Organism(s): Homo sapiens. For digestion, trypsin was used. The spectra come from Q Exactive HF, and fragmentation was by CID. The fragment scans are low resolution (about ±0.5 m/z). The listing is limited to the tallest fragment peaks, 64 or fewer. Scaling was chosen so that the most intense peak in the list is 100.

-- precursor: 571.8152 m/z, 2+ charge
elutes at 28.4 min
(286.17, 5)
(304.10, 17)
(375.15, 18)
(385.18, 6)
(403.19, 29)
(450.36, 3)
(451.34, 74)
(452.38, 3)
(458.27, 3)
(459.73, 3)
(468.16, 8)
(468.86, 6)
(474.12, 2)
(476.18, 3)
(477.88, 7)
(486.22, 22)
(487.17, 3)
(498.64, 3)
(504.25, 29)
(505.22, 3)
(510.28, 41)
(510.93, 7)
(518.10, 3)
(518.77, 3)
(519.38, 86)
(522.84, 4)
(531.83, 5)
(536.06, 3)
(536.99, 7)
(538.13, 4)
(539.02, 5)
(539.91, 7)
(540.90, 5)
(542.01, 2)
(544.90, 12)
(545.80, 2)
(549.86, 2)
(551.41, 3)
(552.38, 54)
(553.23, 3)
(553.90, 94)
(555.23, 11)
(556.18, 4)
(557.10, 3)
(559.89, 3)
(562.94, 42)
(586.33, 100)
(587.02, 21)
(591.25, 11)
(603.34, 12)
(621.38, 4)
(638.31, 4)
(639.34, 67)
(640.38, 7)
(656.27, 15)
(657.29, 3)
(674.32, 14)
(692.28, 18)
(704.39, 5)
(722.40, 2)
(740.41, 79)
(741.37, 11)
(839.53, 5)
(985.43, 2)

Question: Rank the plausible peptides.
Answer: {"TSDVTSTK[TMTpro]": 0.99}

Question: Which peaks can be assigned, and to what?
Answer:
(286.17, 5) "b3-18"
(304.10, 17) "b3"
(375.15, 18) "a4"
(385.18, 6) "b4-18"
(403.19, 29) "b4"
(450.36, 3) "?"
(451.34, 74) "y1"
(452.38, 3) "y1 13C"
(458.27, 3) "?"
(459.73, 3) "?"
(468.16, 8) "?"
(468.86, 6) "?"
(474.12, 2) "?"
(476.18, 3) "a5"
(477.88, 7) "?"
(486.22, 22) "b5-18"
(487.17, 3) "b5-18 13C"
(498.64, 3) "?"
(504.25, 29) "b5"
(505.22, 3) "b5 13C"
(510.28, 41) "?"
(510.93, 7) "?"
(518.10, 3) "?"
(518.77, 3) "?"
(519.38, 86) "?"
(522.84, 4) "?"
(531.83, 5) "?"
(536.06, 3) "?"
(536.99, 7) "?"
(538.13, 4) "?"
(539.02, 5) "?"
(539.91, 7) "?"
(540.90, 5) "?"
(542.01, 2) "?"
(544.90, 12) "?"
(545.80, 2) "?"
(549.86, 2) "?"
(551.41, 3) "?"
(552.38, 54) "y2"
(553.23, 3) "y2 13C"
(553.90, 94) "?"
(555.23, 11) "?"
(556.18, 4) "?"
(557.10, 3) "?"
(559.89, 3) "?"
(562.94, 42) "prec-18^2"
(586.33, 100) "?"
(587.02, 21) "?"
(591.25, 11) "b6"
(603.34, 12) "?"
(621.38, 4) "y3-18"
(638.31, 4) "?"
(639.34, 67) "y3"
(640.38, 7) "y3 13C"
(656.27, 15) "?"
(657.29, 3) "?"
(674.32, 14) "b7-18"
(692.28, 18) "b7"
(704.39, 5) "?"
(722.40, 2) "y4-18"
(740.41, 79) "y4"
(741.37, 11) "y4 13C"
(839.53, 5) "y5"
(985.43, 2) "?"

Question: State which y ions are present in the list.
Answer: y1, y2, y3, y4 and y5.

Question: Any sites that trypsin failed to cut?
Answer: None were missed.